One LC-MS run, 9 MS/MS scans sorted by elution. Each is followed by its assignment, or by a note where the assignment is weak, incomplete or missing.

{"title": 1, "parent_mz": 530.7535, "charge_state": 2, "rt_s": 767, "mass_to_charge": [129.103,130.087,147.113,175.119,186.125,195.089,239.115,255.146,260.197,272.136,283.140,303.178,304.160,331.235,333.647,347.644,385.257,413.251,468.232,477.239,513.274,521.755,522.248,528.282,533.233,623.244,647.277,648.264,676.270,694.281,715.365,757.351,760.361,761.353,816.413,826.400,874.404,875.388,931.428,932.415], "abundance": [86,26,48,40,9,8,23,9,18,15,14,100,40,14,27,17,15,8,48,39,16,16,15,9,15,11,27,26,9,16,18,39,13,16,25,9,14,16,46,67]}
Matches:
1. KGNIDNDQ(+0.98)R, 95%
Share of listed intensity explained: 34%
Backbone bonds with an ion: 7 of 8
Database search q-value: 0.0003
Source protein: Anaphylatoxin-like domain-containing protein (LOC127354389, A0A8C4HNA4)
Organism: Dicentrarchus labrax
Order taken from the database: N6-D7
Fragment annotation:
| m/z | ion |
|---|---|
| 175.12 | y1+ |
| 304.16 | y2+ |
| 533.23 | y4+ |
| 648.26 | y5+ |
| 761.35 | y6+ |
| 875.39 | y7+ |
| 932.42 | y8+ |
| 186.13 | b2+ |
| 413.25 | b4+ |
| 528.28 | b5+ |
| 757.35 | b7+ |
| 283.14 | b3-NH3+ |
| 385.26 | a4+ |
| 521.76 | parent-H2O++ |
| 522.25 | parent-NH3++ |

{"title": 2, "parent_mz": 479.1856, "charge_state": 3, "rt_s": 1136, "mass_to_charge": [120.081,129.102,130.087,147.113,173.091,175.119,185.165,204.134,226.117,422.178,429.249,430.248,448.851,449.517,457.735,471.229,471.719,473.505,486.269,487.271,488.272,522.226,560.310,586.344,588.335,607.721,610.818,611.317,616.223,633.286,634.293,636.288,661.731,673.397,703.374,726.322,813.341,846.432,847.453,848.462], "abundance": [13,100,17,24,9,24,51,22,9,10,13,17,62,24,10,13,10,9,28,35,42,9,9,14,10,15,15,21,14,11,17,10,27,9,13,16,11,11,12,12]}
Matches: no confident match

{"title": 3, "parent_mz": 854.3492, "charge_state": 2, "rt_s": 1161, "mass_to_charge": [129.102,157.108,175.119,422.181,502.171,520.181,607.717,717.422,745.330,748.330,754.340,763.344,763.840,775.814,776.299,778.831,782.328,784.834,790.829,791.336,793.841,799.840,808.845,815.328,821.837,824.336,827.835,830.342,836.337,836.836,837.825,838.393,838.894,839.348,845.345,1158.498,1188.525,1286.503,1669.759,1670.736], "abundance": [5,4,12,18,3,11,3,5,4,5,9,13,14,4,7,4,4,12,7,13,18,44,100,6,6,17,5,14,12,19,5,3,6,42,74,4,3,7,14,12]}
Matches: no confident match

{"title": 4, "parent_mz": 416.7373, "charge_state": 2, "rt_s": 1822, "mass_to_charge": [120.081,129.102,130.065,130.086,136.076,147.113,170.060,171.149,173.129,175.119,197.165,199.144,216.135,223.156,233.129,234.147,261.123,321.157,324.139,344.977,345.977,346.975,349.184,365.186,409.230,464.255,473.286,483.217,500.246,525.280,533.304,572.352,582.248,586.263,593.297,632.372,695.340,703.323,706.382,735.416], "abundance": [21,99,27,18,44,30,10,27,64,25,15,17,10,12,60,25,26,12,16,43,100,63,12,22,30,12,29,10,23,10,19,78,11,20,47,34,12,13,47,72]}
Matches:
1. PYVANLR, 95%
Share of listed intensity explained: 26%
Backbone bonds with an ion: 4 of 6
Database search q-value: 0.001
Source protein: Alpha-2-macroglobulin (LOC127362918, A0A8P4G962)
Organism: Dicentrarchus labrax
Order taken from the database: A4-L6
Fragment annotation:
| m/z | ion |
|---|---|
| 175.12 | y1+ |
| 473.29 | y4+ |
| 572.35 | y5+ |
| 735.42 | y6+ |
| 261.12 | b2+ |
| 233.13 | a2+ |
| 136.08 | Imm-Y |

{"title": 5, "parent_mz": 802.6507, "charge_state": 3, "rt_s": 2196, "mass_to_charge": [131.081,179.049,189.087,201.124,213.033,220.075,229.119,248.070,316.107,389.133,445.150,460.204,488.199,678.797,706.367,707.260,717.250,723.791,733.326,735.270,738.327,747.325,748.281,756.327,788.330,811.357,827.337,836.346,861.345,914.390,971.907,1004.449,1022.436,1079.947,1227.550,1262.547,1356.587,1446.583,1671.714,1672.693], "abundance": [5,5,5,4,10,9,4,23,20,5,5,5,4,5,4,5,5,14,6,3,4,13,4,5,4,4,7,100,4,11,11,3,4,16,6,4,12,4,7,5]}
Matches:
1. SC(+57.02)N(+0.98)TDGVPGAPC(+57.02)RGDISSEEHC(+57.02), 90%
Share of listed intensity explained: 70%
Backbone bonds with an ion: 10 of 21
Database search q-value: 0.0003
Source protein: Complement component C9 (A0A8C4F532)
Organism: Dicentrarchus labrax
Order taken from the database: S1-C2, G6-V7, P8-A10, P11-D15, I16-E19
Fragment annotation:
| m/z | ion |
|---|---|
| 179.05 | y1+ |
| 316.11 | y2+ |
| 445.15 | y3+ |
| 861.35 | y7+ |
| 1446.58 | y12+ |
| 723.79 | y12++ |
| 1671.71 | y15+ |
| 836.35 | y15++ |
| 914.39 | y17++ |
| 971.91 | y18++ |
| 1022.44 | y19++ |
| 1079.95 | y20++ |
| 248.07 | b2+ |
| 735.27 | b7+ |
| 827.34 | y15-H2O++ |
| 717.25 | b7-H2O+ |
| 220.08 | a2+ |
| 201.12 | IS internal |
| 229.12 | DI internal |
| 389.13 | N(+0.98)TDG internal |

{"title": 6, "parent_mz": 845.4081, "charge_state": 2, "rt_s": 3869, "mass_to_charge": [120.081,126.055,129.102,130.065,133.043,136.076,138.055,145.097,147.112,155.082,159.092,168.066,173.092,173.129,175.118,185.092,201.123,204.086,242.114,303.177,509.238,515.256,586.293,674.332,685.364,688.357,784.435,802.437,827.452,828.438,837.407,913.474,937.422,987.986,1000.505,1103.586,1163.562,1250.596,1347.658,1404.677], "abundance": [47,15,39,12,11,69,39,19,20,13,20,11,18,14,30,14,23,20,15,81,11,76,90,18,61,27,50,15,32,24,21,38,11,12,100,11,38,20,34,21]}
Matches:
1. N(+0.98)GLGPSYSEVVAPDQR, 98%
Share of listed intensity explained: 63%
Backbone bonds with an ion: 12 of 15
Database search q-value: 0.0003
Source protein: Fibronectin (fn1b, A0A8C4NUH6)
Organism: Dicentrarchus labrax
Order taken from the database: N1-L3, P13-D14
Fragment annotation:
| m/z | ion |
|---|---|
| 175.12 | y1+ |
| 303.18 | y2+ |
| 515.26 | y4+ |
| 586.29 | y5+ |
| 685.36 | y6+ |
| 784.44 | y7+ |
| 913.47 | y8+ |
| 1000.51 | y9+ |
| 1163.56 | y10+ |
| 1250.60 | y11+ |
| 1347.66 | y12+ |
| 674.33 | y12++ |
| 1404.68 | y13+ |
| 509.24 | b6-H2O+ |
| 155.08 | GP internal |
| 185.09 | PS internal |
| 242.11 | GPS internal |
| 136.08 | Imm-Y |

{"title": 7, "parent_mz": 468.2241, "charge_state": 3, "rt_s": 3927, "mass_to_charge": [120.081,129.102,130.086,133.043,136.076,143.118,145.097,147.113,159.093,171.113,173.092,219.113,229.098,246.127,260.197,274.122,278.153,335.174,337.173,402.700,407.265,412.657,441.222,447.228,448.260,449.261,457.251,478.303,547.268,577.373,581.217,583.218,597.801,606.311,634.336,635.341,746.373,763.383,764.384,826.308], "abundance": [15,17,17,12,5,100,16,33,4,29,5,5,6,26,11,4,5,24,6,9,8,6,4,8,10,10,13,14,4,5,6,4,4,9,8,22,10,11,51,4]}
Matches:
1. C(+57.02)LVEGAGDVAFIK with an aluminium ion in place of three protons (+23.958 Da) (unlocalised), 90%
Fragment annotation:
| m/z | ion |
|---|---|
| 147.11 | y1+ |
| 260.20 | y2+ |
| 407.27 | y3+ |
| 478.30 | y4+ |
| 577.37 | y5+ |
| 274.12 | b2+ |
| 129.10 | y1-H2O+ |
| 130.09 | y1-NH3+ |
| 133.04 | a1+ |
| 246.13 | a2+ |
| 120.08 | Imm-F |

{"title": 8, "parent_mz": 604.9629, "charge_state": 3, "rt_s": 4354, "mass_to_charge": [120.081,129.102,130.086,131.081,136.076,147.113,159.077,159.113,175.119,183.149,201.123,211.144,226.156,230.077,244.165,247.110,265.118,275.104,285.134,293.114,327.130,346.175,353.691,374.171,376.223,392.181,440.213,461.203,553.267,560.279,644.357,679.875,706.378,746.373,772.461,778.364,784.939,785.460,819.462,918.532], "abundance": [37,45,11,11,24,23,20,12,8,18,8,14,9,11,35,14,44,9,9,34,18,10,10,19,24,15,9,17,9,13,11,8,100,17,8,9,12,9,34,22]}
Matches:
1. ASVM(+15.99)ADIDALKADITPK with a calcium ion in place of two protons (+37.947 Da); the site is not settled, 40%
2. anything else, 60%
Fragment annotation:
| m/z | ion |
|---|---|
| 147.11 | y1+ |
| 244.17 | y2+ |
| 644.36 | y6+ |
| 772.46 | y7+ |
| 778.36 | y14++ |
| 159.08 | b2+ |
| 129.10 | y1-H2O+ |
| 130.09 | y1-NH3+ |
| 226.16 | y2-H2O+ |
| 746.37 | y14-CH4SO++ |
| 131.08 | a2+ |

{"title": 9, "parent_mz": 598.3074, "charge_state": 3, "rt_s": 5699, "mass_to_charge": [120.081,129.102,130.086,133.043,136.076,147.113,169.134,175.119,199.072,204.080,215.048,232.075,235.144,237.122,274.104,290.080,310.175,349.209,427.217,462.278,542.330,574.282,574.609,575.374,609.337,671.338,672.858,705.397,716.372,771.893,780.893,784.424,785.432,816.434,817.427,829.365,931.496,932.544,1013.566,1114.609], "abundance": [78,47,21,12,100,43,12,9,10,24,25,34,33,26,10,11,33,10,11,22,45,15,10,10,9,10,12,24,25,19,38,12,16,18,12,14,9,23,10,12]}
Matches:
1. N(+0.98)GTPLTDFIQYPAVQK, 80%
2. anything else, 20%
Fragment annotation:
| m/z | ion |
|---|---|
| 147.11 | y1+ |
| 542.33 | y5+ |
| 705.40 | y6+ |
| 274.10 | b3+ |
| 129.10 | y1-H2O+ |
| 130.09 | y1-NH3+ |
| 816.43 | y7-NH3+ |
| 829.37 | b8-H2O+ |
| 427.22 | PLTD internal |
| 120.08 | Imm-F |
| 136.08 | Imm-Y |

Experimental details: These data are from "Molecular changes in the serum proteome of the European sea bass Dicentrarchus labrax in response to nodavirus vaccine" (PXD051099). Sample: Dicentrarchus labrax. The study characterises the serum proteome of European sea bass by shotgun proteomics and compares serum from fish vaccinated against red-spotted grouper nervous necrosis nodavirus (RGNNV) with serum from unvaccinated fish. Sample details: material: blood serum. The sample was digested using trypsin. MS instrument: Orbitrap Exploris 480.